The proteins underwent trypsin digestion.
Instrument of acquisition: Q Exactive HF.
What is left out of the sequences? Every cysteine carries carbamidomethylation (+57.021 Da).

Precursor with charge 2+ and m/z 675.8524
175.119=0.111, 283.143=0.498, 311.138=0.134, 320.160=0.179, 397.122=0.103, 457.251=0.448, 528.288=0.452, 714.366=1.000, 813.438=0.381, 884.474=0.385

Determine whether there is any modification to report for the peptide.
Negative.

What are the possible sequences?
GVYFAVWAPNAR
Confidence: 99%

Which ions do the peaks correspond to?
175.119 y1 | 283.143 int YF-CO | 311.138 int YF | 320.160 b3 | 457.251 y4 | 528.288 y5 | 714.366 y6 | 813.438 y7 | 884.474 y8

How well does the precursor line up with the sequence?
Since the calculated m/z is 675.8513, the error works out to +1.6 ppm.

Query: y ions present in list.
y1, y4, y5, y6, y7 and y8.

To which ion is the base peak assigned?
The ion at m/z 714.366 is y6, corresponding to the last 6 residues (WAPNAR), charge 1+.